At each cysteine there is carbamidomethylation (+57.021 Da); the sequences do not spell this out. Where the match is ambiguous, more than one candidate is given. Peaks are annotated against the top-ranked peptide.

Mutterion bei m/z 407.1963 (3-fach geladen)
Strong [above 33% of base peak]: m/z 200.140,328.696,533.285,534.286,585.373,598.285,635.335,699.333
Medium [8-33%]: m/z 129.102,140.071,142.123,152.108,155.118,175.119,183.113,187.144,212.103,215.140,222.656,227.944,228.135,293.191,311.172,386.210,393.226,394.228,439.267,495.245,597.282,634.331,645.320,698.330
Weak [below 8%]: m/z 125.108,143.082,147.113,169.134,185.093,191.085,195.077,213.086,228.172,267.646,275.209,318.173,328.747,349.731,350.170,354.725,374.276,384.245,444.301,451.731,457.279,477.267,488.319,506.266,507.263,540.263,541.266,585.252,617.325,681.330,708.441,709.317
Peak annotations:
175.119	y1
444.301	y3
222.656	y3(2+)
328.696	y5(2+)
386.210	y6(2+)
451.731	y7(2+)
495.245	y8(2+)
213.086	b2-18
Leading candidate: ETSMDPDLRR
Assignment confidence: very high
PTMs: none
Error: +0.6 ppm
Share of listed intensity explained: 15%
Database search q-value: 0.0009
Order not fixed by the main ion series: E1-T2, P6-D7, L8-R9

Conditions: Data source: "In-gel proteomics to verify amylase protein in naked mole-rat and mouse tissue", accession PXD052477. Organisms in this study: Mus musculus and Heterocephalus glaber. The sample: extract: in-gel tryptic digest. The protein sample was treated with trypsin for digestion. Mass spectrometer Orbitrap Exploris 480, fragmentation HCD.